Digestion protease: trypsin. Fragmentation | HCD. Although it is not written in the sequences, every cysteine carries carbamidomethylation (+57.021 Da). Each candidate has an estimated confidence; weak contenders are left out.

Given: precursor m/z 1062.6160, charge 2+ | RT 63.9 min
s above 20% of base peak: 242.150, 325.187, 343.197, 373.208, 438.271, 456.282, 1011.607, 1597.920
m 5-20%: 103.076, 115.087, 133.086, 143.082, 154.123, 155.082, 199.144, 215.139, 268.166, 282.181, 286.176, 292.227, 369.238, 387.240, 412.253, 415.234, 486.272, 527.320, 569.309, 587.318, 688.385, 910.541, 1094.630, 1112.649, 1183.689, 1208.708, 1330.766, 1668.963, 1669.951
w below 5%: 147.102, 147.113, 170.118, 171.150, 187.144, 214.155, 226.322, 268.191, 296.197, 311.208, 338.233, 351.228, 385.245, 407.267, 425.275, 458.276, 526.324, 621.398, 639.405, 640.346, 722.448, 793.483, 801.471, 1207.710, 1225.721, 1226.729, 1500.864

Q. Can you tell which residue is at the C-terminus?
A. K = lysine.

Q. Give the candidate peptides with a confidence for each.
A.
- [Carbamyl]-VVTIAPGLFATPLLTTLPEK | very likely, 90%

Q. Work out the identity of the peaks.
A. [(147.113, "y1+"), (373.208, "y3+"), (688.385, "y6+"), (801.471, "y7+"), (1011.607, "y9+"), (1112.649, "y10+"), (1183.689, "y11+"), (1330.766, "y12+"), (1500.864, "y14+"), (1597.920, "y15+"), (1668.963, "y16+"), (143.082, "b1+"), (242.150, "b2+"), (343.197, "b3+"), (456.282, "b4+"), (527.320, "b5+"), (325.187, "b3-H2O+"), (438.271, "b4-H2O+"), (115.087, "a1+"), (214.155, "a2+"), (155.082, "internal PG"), (187.144, "internal TI-CO"), (215.139, "internal TI"), (268.166, "internal PGL"), (282.181, "internal IAP"), (286.176, "internal TIA"), (385.245, "internal VTIA"), (415.234, "internal PGLF"), (425.275, "internal TPLL"), (486.272, "internal PGLFA"), (526.324, "internal PLLTT"), (587.318, "internal PGLFAT"), (639.405, "internal PLLTTL")]